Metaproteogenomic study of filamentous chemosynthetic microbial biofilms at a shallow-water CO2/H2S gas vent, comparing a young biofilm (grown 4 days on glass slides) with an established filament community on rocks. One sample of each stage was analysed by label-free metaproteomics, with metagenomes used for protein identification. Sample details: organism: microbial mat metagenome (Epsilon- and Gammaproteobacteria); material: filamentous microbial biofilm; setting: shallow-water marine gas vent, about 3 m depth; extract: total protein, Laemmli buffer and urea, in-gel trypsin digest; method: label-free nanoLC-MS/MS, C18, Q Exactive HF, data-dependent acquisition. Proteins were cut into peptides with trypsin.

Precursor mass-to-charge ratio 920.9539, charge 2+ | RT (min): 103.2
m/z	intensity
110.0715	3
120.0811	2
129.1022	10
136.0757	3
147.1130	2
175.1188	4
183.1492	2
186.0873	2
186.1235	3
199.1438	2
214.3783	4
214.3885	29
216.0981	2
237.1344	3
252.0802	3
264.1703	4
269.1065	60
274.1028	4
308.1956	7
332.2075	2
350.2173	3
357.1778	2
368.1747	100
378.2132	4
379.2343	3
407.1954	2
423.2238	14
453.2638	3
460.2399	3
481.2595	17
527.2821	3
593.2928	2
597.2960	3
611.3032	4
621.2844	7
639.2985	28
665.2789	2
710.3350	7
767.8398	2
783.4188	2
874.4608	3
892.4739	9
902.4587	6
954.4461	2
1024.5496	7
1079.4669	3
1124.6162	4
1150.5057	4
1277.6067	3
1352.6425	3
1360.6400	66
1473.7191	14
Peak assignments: 147.1130 -> y1 +K; 407.1954 -> y3 +ME; 665.2789 -> y5 +EE; 1079.4669 -> y9; 1150.5057 -> y10 +A; 1360.6400 -> y12 +PL; 1473.7191 -> y13 +I; 269.1065 -> b2 +MH; 368.1747 -> b3 +V; 481.2595 -> b4 +I; 129.1022 -> y1-H2O; 453.2638 -> a4; 186.0873 -> int AN; 237.1344 -> int HV; 350.2173 -> int HVI; 597.2960 -> int PLANSN; 110.0715 -> imm. H
Putative peptide: MHVIPLANSNVEEMEK
Posterior probability: 0.99
PTMs: none | Formula: C78H129N21O26S2 | Precursor error: +4.0 ppm | Bonds covered: 8 of 15 | Order taken from the database: M1-H2, P5-L6, N8-V11, M14-E15